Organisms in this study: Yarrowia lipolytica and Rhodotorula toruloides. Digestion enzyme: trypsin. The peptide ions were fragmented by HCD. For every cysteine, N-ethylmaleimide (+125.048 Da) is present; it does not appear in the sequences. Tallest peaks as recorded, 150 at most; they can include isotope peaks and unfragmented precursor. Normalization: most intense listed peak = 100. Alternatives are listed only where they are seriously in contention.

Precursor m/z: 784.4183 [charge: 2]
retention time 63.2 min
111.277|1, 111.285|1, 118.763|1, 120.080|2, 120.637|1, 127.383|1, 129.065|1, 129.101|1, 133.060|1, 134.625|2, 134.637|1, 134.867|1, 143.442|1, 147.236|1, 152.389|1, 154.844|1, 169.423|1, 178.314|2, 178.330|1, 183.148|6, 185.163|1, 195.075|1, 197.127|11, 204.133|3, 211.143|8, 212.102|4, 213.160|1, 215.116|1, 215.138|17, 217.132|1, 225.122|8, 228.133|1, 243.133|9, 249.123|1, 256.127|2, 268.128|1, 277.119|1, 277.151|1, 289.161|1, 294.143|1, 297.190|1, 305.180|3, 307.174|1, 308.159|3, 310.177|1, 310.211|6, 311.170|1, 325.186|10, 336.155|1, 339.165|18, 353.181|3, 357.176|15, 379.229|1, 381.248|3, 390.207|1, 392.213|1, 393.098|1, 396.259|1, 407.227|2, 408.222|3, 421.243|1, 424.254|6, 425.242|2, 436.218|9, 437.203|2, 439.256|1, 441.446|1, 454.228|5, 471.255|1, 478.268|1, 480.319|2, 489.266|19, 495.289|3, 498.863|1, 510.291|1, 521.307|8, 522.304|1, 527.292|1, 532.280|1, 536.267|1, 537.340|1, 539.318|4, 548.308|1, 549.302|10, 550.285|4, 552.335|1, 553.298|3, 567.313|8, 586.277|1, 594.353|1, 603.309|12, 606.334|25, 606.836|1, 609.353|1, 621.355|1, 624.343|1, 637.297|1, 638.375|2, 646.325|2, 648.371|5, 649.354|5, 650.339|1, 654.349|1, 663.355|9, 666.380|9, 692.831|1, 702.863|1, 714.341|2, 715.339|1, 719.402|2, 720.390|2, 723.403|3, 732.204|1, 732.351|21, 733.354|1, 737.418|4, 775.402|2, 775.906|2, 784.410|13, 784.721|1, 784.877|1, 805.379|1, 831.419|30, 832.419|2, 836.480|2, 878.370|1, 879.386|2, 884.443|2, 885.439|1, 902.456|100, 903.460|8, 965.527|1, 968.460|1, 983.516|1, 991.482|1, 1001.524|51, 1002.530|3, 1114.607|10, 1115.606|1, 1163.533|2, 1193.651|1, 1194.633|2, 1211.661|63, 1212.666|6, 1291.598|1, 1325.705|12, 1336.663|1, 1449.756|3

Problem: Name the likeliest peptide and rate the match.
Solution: EINPLVAVENPSTGK
Est. probability: 99%

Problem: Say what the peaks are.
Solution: y2 = 204.133; y3 = 305.180; y4 = 392.213; y5 = 489.266; y6 = 603.309; y7 = 732.351; y8 = 831.419; y9 = 902.456; y10 = 1001.524; y11 = 1114.607; y12 = 1211.661; y12²⁺ = 606.334; y13 = 1325.705; y13²⁺ = 663.355; b2 = 243.133; b3 = 357.176; b4 = 454.228; b5 = 567.313; b6 = 666.380; b7 = 737.418; b8 = 836.480; b9 = 965.527; y1-H2O = 129.101; y5-H2O = 471.255; y6-NH3 = 586.277; y7-H2O = 714.341; y9-H2O = 884.443; y10-H2O = 983.516; y12-H2O = 1193.651; y12-NH3 = 1194.633; y13-H2O²⁺ = 654.349; b2-H2O = 225.122; b3-H2O = 339.165; b4-H2O = 436.218; b4-NH3 = 437.203; b5-H2O = 549.302; b5-NH3 = 550.285; b6-H2O = 648.371; b6-NH3 = 649.354; b7-H2O = 719.402; b7-NH3 = 720.390; a2 = 215.138; a5 = 539.318; PL-CO internal = 183.148; LV-CO internal = 185.163; PL internal = 211.143; NP internal = 212.102; LV internal = 213.160; IN internal = 228.133; PLV internal = 310.211; INP internal = 325.186; PLVA internal = 381.248; NPLV internal = 424.254; PLVAV internal = 480.319; y12²⁺ iso1 = 606.836; y7-H2O iso1 = 715.339; y7 iso1 = 733.354; y8 iso1 = 832.419; y9-H2O iso1 = 885.439; y9 iso1 = 903.460; y10 iso1 = 1002.530; y11 iso1 = 1115.606; y12 iso1 = 1212.666

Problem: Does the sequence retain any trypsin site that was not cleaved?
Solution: No missed cleavages.

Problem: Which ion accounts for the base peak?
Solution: Assignment for m/z 902.456: y9, i.e. the last 9 residues (AVENPSTGK), charge 1+.